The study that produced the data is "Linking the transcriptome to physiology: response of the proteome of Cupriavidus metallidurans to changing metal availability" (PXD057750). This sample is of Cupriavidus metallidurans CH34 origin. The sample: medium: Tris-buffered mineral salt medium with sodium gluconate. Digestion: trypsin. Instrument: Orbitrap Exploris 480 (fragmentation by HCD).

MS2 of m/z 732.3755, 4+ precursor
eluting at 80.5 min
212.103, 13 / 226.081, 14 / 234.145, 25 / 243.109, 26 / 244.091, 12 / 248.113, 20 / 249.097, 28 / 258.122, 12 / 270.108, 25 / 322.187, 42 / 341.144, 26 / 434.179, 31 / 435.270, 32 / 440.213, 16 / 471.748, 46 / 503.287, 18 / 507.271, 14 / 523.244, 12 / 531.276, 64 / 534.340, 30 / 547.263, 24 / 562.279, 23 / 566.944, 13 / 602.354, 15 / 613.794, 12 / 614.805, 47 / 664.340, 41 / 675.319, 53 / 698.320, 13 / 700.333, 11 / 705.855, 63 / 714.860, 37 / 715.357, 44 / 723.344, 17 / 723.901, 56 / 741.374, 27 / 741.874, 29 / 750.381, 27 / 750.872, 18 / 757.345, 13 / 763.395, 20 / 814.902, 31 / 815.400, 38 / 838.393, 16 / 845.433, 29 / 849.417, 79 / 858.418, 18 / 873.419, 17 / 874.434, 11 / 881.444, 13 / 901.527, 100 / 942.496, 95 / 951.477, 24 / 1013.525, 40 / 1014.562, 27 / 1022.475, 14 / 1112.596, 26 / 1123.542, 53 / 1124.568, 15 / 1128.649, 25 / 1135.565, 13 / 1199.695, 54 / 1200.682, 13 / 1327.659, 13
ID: LAHIVPN[Deamidated]HETDVTAESVVAPNEVEQVK - 0.90
Modifications: deamidation on N7 | Molecular formula: C127H204N34O45 | Calculated mass: 2925.4720 Da | Explained intensity: 50% | Protein match: Phosphoribosylaminoimidazole-succinocarboxamide synthase (purC, Q1LR36)
Labelled peaks: 503.287 (y4), 602.354 (y5), 845.433 (y7), 942.496 (y8), 471.748 (y8++), 1013.525 (y9), 507.271 (y9++), 1112.596 (y10), 322.187 (b3), 435.270 (b4), 534.340 (b5), 614.805 (b11++), 1327.659 (b12), 664.340 (b12++), 714.860 (b13++), 750.381 (b14++), 814.902 (b15++), 858.418 (b16++), 705.855 (b13-H2O++), 741.374 (b14-H2O++), 741.874 (b14-NH3++), 849.417 (b16-H2O++), 212.103 (internal-PN), 341.144 (internal-PNE), 440.213 (internal-PNEV), 715.357 (b13++ isotope), 815.400 (b15++ isotope)